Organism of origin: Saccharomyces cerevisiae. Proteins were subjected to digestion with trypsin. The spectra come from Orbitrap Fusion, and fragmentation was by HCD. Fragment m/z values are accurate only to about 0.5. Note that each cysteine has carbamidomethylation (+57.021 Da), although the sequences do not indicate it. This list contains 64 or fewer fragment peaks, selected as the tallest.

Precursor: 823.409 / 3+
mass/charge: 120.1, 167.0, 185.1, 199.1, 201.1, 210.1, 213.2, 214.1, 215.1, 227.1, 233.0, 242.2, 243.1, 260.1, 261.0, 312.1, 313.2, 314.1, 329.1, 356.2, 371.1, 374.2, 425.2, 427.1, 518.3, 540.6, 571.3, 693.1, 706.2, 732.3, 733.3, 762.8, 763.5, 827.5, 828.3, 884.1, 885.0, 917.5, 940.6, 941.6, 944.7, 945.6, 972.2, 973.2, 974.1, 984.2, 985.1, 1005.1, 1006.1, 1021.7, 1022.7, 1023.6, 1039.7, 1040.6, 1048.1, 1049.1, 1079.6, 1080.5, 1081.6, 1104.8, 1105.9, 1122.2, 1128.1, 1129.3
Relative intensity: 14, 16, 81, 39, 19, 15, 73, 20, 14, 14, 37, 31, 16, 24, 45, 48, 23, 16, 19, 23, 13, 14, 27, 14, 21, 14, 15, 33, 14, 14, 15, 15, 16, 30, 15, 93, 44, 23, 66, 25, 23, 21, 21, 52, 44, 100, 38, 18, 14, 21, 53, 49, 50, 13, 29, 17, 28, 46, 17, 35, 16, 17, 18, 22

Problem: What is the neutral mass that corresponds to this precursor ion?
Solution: 2467.205 Da, found by subtracting 1.00728 from the m/z and multiplying the difference by 3.

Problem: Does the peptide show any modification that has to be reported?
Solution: None to report.

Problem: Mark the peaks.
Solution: 260.1 [y2], 518.3 [y4], 732.3 [y6], 917.5 [y8], 1080.5 [y9], 762.8 [y13²⁺], 827.5 [y14²⁺], 884.1 [y15²⁺], 940.6 [y16²⁺], 984.2 [y17²⁺], 1048.1 [y18²⁺], 261.0 [b2], 374.2 [b3], 242.2 [y2-H2O], 356.2 [b3-H2O], 571.3 [b5-H2O], 233.0 [a2], 1104.8 [y19²⁺ or b19²⁺], 1081.6 [y9 iso1]

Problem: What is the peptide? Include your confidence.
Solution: EMLQSIIEDESIYGKVDEELK 0.99